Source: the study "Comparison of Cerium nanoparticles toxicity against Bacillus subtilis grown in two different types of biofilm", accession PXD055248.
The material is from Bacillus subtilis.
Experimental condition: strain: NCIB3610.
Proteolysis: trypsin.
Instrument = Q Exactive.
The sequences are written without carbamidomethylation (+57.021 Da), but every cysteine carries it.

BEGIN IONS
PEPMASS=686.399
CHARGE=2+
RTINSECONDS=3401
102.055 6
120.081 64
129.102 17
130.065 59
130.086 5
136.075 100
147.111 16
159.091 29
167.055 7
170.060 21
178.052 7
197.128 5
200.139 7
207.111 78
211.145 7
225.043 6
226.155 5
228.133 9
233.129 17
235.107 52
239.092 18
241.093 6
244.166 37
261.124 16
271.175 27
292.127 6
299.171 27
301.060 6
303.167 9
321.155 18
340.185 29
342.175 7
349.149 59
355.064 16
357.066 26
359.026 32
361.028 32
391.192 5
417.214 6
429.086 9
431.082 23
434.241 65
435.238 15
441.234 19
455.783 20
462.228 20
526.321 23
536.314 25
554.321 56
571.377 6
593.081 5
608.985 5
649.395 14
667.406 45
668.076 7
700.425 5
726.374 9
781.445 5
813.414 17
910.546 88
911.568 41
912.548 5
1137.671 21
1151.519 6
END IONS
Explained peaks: [(147.111, "y1 +K"), (244.166, "y2 +P"), (571.377, "y5 +TLI"), (700.425, "y6 +E"), (910.546, "y8 +PL"), (455.783, "y8^2"), (1137.671, "y11 +GGI"), (235.107, "b2 +YA"), (292.127, "b3 +G"), (349.149, "b4 +G"), (462.228, "b5 +I"), (129.102, "y1-18"), (130.086, "y1-17"), (226.155, "y2-18"), (207.111, "a2"), (321.155, "a4"), (228.133, "int(GGI)"), (299.171, "int(AGGI)"), (340.185, "int(PLE)"), (441.234, "int(PLET)"), (102.055, "imm(E)"), (136.075, "imm(Y)")]
Interpretation: YAGGIPLETLIPK
Confidence: secure
Modifications: none; Monoisotopic mass: 1370.7810 Da; Intensity explained: 44%; Backbone bonds with an ion: 8 of 12; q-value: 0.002; Source protein: Malate dehydrogenase (mdh, P49814); Position in protein: 192-204; Residues whose order the peaks leave open: Y1-A2, P6-L7, T9-I11